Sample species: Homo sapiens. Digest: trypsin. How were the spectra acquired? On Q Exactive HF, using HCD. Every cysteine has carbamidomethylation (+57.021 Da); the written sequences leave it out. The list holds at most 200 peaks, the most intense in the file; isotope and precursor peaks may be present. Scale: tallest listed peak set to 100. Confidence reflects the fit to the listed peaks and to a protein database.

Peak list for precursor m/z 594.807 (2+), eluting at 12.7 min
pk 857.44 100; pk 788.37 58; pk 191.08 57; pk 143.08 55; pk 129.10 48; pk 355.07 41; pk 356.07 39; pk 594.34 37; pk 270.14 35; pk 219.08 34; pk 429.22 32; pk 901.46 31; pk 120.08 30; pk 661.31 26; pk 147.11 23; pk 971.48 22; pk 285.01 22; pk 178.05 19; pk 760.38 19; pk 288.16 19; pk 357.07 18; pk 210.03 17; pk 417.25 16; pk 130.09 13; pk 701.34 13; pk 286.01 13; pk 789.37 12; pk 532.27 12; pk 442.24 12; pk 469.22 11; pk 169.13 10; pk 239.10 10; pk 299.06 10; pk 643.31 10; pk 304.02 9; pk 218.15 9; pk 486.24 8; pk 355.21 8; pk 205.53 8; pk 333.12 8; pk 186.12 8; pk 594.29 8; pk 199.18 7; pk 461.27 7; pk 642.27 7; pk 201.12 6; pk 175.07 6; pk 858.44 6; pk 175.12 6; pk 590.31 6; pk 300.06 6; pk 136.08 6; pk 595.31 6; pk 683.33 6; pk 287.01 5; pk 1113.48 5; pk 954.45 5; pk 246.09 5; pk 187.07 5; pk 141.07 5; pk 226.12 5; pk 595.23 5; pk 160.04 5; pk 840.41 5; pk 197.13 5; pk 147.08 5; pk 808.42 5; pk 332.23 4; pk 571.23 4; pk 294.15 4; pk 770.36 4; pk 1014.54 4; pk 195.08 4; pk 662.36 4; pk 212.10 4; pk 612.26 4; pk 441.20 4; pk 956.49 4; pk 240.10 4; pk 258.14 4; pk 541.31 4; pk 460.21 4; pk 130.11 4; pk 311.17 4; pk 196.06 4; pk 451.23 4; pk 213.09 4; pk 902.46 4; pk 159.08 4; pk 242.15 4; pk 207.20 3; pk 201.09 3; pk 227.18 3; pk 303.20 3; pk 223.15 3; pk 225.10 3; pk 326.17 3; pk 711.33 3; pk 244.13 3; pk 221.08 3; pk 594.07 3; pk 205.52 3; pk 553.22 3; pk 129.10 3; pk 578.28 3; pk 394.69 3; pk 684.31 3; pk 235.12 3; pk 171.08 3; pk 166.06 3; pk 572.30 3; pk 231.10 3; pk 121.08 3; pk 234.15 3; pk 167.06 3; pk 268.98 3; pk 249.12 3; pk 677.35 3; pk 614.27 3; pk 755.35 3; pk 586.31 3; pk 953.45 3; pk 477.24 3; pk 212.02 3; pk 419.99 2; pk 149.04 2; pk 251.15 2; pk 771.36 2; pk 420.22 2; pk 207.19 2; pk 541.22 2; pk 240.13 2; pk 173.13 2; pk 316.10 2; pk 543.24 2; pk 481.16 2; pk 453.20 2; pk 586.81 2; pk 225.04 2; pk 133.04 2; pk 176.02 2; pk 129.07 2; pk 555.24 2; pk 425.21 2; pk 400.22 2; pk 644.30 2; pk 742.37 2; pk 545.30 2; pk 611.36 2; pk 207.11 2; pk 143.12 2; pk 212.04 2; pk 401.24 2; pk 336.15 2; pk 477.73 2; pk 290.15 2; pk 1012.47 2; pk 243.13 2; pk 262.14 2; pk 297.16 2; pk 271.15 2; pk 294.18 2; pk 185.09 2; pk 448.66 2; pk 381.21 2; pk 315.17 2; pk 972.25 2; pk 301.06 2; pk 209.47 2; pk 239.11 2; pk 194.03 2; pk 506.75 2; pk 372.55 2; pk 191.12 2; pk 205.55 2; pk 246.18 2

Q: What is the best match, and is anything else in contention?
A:
* SSLLSCVSHAK - 0.99

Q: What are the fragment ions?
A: 788.37 = y7, 129.10 = y1-H2O, 270.14 = b3-H2O, 901.46 = y8, 147.11 = y1, 288.16 = b3, 130.09 = y1-NH3, 701.34 = y6, 789.37 = y7 iso1, 442.24 = y4, 218.15 = y2, 355.21 = y3, 201.12 = y2-NH3, 175.07 = b2, 683.33 = y6-H2O, 147.08 = a2, 770.36 = y7-H2O, 1014.54 = y9, 541.31 = y5, 130.11 = y1-H2O iso1, 451.23 = y8++, 902.46 = y8 iso1, 394.69 = y7++, 684.31 = y6-NH3, 953.45 = b9-H2O, 771.36 = y7-H2O iso1, 133.04 = Imm-C(cam), 401.24 = b4, 271.15 = b3-H2O iso1

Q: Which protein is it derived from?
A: GTP-binding protein 10 (GTPBP10, A4D1E9), residues 162 to 172.

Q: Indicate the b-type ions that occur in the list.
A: b2, b3 and b4.

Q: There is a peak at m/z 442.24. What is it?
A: m/z 442.24, ion y4, the last 4 residues (SHAK), charge 1+.

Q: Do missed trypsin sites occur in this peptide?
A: The peptide contains none.